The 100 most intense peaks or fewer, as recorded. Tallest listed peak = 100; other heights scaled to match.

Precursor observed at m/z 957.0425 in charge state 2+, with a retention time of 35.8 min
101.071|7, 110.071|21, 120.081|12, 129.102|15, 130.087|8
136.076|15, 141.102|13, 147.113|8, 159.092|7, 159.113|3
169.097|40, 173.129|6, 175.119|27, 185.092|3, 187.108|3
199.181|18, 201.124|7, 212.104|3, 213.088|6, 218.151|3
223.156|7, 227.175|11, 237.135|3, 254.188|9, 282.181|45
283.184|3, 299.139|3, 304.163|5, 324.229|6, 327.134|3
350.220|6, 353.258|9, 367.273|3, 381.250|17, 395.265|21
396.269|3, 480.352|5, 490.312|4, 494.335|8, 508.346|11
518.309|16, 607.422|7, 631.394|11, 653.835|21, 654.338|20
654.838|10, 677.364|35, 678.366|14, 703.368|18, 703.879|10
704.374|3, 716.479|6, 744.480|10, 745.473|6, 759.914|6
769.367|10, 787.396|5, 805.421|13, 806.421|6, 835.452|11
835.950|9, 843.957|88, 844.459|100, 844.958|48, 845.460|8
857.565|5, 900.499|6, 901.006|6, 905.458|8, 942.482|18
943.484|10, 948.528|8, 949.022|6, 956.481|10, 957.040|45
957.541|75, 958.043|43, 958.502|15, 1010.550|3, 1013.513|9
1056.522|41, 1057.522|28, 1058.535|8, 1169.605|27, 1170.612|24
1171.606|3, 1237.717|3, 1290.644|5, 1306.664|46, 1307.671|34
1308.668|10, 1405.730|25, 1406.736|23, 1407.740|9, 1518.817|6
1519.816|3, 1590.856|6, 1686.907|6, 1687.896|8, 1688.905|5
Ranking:
* LLPAIVHINHQPYLER [high]
Mods: none; Formula: C89H141N25O22; Calculated monoisotopic mass: 1912.0683 Da; Precursor error: +1.1 ppm; Cleavages seen: 13 of 15; Source protein: Probable ATP-dependent RNA helicase DDX17 (DDX17, Q92841); Position in protein: 226-241; Organism: Homo sapiens; Observed mass: 1912.070 Da
Annotated peaks:
175.119	y1
304.163	y2
677.364	y5
805.421	y6
942.482	y7
1056.522	y8
1169.605	y9
1306.664	y10
653.835	y10 2+
1405.730	y11
703.368	y11 2+
1518.817	y12
759.914	y12 2+
1686.907	y14
843.957	y14 2+
900.499	y15 2+
227.175	b2
324.229	b3
395.265	b4
508.346	b5
607.422	b6
744.480	b7
857.565	b8
835.452	y14-NH3 2+
199.181	a2
367.273	a4
480.352	a5
716.479	a7
948.528	p-NH3 2+
957.040	p 2+
141.102	int(PA-CO)
169.097	int(PA)
237.135	int(VH)
282.181	int(LPA)
350.220	int(IVH)
381.250	int(PAIV)
518.309	int(PAIVH)
631.394	int(PAIVHI)
101.071	imm Q
110.071	imm H
136.076	imm Y
283.184	int(LPA) 13C
396.269	b4 13C
654.338	y10 2+ 13C
654.838	y10 2+ 13C2
678.366	y5 13C
806.421	y6 13C
835.950	y14-NH3 2+ 13C
844.459	y14 2+ 13C
844.958	y14 2+ 13C2
845.460	y14 2+ 13C3
901.006	y15 2+ 13C
943.484	y7 13C
949.022	p-NH3 2+ 13C
957.541	p 2+ 13C
958.043	p 2+ 13C2
1057.522	y8 13C
1170.612	y9 13C
1171.606	y9 13C2
1307.671	y10 13C
1308.668	y10 13C2
1406.736	y11 13C
1407.740	y11 13C2
1519.816	y12 13C
1687.896	y14 13C
1688.905	y14 13C2

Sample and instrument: The material is from Homo sapiens. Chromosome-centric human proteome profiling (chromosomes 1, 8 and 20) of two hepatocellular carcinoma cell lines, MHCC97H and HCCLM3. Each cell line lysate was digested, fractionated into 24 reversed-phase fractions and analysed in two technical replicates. Precursors were fragmented using HCD.